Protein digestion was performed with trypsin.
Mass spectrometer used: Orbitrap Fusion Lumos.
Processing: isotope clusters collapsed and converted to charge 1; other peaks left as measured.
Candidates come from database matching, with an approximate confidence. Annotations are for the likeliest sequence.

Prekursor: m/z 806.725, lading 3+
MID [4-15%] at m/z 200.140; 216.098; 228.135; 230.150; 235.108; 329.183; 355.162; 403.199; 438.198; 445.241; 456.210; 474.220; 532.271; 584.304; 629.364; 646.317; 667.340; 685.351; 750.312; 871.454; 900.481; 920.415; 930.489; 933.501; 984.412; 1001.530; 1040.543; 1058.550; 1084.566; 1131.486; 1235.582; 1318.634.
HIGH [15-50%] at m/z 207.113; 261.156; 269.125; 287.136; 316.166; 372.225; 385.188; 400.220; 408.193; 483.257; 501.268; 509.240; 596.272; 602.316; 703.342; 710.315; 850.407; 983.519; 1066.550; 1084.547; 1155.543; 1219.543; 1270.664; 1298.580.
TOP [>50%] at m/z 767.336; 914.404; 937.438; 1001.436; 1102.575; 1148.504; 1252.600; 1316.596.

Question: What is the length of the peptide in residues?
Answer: The peptide has 23 residues.

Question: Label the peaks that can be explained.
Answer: y2 +NK at 261.16; y3 +M[Oxidation] at 408.19; y4 +T at 509.24; y5 +S at 596.27; y6 +N at 710.32; y7 +G at 767.34; y8 +F at 914.40; y9 +S at 1001.44; y10 +F at 1148.50; y11 +A at 1219.54; y12 +P at 1316.60; b3 +ATN at 287.14; b4 +I at 400.22; b5 +T at 501.27; b6 +K at 629.36; b9 +PSS at 900.48; b10 +T at 1001.53; b11 +T at 1102.58; b13 +PA at 1270.66; y4-CH4SO at 445.24; y5-CH4SO at 532.27; y6-CH4SO at 646.32; y7-CH4SO at 703.34; y7-NH3 at 750.31; y8-CH4SO at 850.41; y9-CH4SO at 937.44; y9-NH3 at 984.41; y10-NH3 at 1131.49; y11-CH4SO at 1155.54; y12-CH4SO at 1252.60; y12-H2O at 1298.58; b3-H2O at 269.13; b5-H2O at 483.26; b10-H2O at 983.52; b11-H2O at 1084.57; a4 at 372.23; internal NI-CO at 200.14; internal FS-CO at 207.11; internal TN at 216.10; internal NI at 228.14; internal TK at 230.15; internal FS at 235.11; internal PAF at 316.17; internal TNI at 329.18; internal PAFS at 403.20; internal PSSTT at 474.22

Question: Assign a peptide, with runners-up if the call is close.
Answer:
#1 ATNITKPSSTTPAFSFGNSTM[Oxidation]NK (firm)

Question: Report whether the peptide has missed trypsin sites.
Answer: Missed cleavages: none.

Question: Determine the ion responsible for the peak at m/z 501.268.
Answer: m/z 501.268 corresponds to b5, i.e. the first 5 residues (ATNIT), charge 1+.